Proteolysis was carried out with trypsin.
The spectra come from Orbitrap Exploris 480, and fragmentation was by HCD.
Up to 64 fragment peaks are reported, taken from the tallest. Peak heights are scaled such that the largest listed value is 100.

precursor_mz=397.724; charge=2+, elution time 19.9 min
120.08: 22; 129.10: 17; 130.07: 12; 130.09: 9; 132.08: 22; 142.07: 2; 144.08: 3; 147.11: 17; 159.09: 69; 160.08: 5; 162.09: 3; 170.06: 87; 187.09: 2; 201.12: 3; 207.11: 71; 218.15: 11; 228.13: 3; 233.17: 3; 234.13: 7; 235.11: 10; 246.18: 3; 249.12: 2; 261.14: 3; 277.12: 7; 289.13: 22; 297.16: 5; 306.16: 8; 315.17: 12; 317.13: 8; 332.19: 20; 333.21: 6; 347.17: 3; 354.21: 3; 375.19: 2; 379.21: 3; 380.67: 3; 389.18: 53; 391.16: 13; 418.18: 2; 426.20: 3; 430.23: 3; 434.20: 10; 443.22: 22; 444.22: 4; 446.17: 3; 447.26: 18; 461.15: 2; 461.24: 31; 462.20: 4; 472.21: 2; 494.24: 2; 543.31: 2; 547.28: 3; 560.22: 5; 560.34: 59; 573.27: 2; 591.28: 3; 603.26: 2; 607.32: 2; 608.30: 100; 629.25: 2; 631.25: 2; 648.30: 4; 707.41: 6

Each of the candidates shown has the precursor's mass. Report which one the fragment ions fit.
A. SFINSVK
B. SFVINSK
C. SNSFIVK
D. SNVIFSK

It's A: SFINSVK. Series b and y, matched ions: 8 for A, 6 for B, 4 for C and 3 for D.

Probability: 99%
Peak assignments:
ion	m/z
Imm-F	120.08
y1-H2O+	129.10
y1-NH3+	130.09
y1+	147.11
a2+	207.11
b2+	235.11
y2+	246.18
int(INS-H2O)	297.16
int(INS)	315.17
y3+	333.21
y6++	354.21
y4-NH3+	430.23
b4-H2O+	444.22
y4+	447.26
y5-NH3+	543.31
y5+	560.34
y6+	707.41